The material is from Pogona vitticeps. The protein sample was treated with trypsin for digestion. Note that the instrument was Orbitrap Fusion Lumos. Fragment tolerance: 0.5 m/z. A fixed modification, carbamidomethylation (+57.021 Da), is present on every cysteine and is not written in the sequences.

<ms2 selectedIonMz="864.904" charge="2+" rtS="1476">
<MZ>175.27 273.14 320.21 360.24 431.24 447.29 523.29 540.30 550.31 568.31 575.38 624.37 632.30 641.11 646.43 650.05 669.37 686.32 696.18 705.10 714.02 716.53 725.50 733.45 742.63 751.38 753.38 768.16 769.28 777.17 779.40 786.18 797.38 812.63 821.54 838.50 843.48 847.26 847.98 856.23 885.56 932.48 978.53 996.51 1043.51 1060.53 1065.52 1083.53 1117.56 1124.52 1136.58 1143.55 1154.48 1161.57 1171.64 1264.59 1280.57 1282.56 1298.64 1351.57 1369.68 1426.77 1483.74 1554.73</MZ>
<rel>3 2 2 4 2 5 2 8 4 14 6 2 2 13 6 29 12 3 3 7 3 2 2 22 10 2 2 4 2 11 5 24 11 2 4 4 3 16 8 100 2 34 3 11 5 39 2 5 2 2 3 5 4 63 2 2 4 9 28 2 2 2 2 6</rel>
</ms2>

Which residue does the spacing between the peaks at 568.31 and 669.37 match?
Difference 101.06, in line with threonine (T) (residue mass 101.05).

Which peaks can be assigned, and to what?
y(1) 175.27
y(3) 360.24
y(4) 447.29
y(5) 575.38
y(6) 646.43
y(7) 733.45
y(9) 932.48
y(10) 1060.53
y(11) 1161.57
y(12) 1298.64
y(12) 2+ 650.05
y(14) 1483.74
y(14) 2+ 742.63
y(15) 2+ 786.18
y(16) 2+ 821.54
b(5) 431.24
b(6) 568.31
b(7) 669.37
b(8) 797.38
b(10) 996.51
b(11) 1083.53
b(12) 1154.48
b(13) 1282.56
b(14) 1369.68
b(16) 1554.73
y(8)-H2O 843.48
y(10)-NH3 1043.51
y(11)-H2O 1143.55
y(12)-H2O 1280.57
y(15)-H2O 2+ 777.17
b(6)-H2O 550.31
b(8)-H2O 779.40
b(10)-H2O 978.53
b(11)-H2O 1065.52
b(12)-H2O 1136.58
b(13)-H2O 1264.59
b(14)-H2O 1351.57
a(6) 540.30
p-H2O 2+ 856.23

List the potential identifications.
SASGQHTQAQSAQSGQR
Posterior probability: 99%
Lower-ranked matches: none close